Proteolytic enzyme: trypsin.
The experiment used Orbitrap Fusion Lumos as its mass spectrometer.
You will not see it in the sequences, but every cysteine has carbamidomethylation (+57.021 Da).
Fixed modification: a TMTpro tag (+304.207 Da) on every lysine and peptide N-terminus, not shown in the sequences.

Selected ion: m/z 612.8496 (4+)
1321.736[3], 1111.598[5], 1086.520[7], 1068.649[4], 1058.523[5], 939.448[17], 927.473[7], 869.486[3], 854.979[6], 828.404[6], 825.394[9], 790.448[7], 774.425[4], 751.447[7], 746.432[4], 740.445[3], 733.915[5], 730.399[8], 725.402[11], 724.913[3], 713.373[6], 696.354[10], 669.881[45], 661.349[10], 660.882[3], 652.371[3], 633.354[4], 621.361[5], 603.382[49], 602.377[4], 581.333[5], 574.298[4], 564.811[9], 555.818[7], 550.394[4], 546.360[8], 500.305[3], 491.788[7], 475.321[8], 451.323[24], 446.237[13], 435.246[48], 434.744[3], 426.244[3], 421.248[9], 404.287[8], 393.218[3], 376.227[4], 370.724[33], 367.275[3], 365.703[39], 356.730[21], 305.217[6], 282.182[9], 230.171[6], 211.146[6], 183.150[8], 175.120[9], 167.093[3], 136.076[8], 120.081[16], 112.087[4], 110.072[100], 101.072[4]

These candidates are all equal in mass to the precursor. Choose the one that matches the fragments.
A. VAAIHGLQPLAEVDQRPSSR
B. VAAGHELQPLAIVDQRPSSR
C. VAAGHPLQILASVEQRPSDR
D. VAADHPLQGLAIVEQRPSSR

Candidate B.

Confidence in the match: 0.99
Peak annotations: y1 at 175.12, y4 at 446.24, y6 at 730.40, y6(2+) at 365.70, y10(2+) at 564.81, y11(2+) at 621.36, y12(2+) at 669.88, y13(2+) at 733.92, y14(2+) at 790.45, y15(2+) at 854.98, b1 at 404.29, b2 at 475.32, b3 at 546.36, b4 at 603.38, b5 at 740.45, b5(2+) at 370.72, b6 at 869.49, b6(2+) at 435.25, b7(2+) at 491.79, b8(2+) at 555.82, b10(2+) at 660.88, y6-NH3 at 713.37, y7-NH3 at 828.40, y8-NH3 at 927.47, y10-NH3 at 1111.60, y12-NH3 at 1321.74, y13-H2O(2+) at 724.91, y13-NH3(2+) at 725.40, b6-H2O(2+) at 426.24, b10-NH3(2+) at 652.37, internal-PL-CO at 183.15, internal-PL at 211.15, internal-PLA at 282.18, immonium Q at 101.07, immonium H at 110.07, immonium R-NH3 at 112.09, whole tag at 305.22
Probably co-isolated: FEDENFHYK (3+), giving y1 at 451.32, b2 at 581.33, b3 at 696.35, y3 at 751.45, b4 at 825.39, b5 at 939.45